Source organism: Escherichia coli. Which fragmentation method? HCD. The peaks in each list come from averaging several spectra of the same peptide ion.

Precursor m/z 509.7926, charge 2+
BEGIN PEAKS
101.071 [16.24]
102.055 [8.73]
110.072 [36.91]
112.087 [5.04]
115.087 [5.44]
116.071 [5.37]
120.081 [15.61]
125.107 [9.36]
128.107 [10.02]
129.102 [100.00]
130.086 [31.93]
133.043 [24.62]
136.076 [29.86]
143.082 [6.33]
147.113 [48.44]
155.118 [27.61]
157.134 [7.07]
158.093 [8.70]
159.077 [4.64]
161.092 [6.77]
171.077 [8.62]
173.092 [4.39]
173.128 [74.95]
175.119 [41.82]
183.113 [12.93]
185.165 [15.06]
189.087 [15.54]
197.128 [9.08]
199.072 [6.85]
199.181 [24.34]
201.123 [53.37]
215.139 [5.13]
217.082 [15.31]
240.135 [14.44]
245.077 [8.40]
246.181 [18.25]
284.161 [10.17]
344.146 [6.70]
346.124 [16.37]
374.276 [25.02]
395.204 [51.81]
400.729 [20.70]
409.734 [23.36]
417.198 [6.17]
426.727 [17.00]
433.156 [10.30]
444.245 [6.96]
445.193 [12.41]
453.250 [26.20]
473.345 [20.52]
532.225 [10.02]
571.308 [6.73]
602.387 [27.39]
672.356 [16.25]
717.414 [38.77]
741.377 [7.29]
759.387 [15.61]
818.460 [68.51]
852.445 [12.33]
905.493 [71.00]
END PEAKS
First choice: LSTDEVKVK, probability 99%
Mods: none
Molecular formula: C44H79N11O16
Monoisotopic mass: 1017.5706 Da
Matched intensity: 63%
Backbone bonds with an ion: 8 of 8
Protein match: Translation initiation factor IF-2 (infB, P0A705)
Taxon: Escherichia coli
Residues whose order the peaks leave open: none
Fragment ions: 147.11 -> y1 +K, 246.18 -> y2 +V, 374.28 -> y3 +K, 473.35 -> y4 +V, 602.39 -> y5 +E, 717.41 -> y6 +D, 818.46 -> y7 +T, 409.73 -> y7(2+), 905.49 -> y8 +S, 453.25 -> y8(2+), 201.12 -> b2 +LS, 417.20 -> b4 +TD, 129.10 -> y1-H2O, 130.09 -> y1-NH3, 400.73 -> y7-H2O(2+), 444.25 -> y8-H2O(2+), 183.11 -> b2-H2O, 284.16 -> b3-H2O, 173.13 -> a2, 161.09 -> internal ST-CO, 171.08 -> internal ST-H2O, 189.09 -> internal ST, 199.07 -> internal TD-H2O, 217.08 -> internal TD, 245.08 -> internal DE, 344.15 -> internal DEV, 346.12 -> internal TDE, 433.16 -> internal STDE, 445.19 -> internal TDEV, 102.06 -> E immonium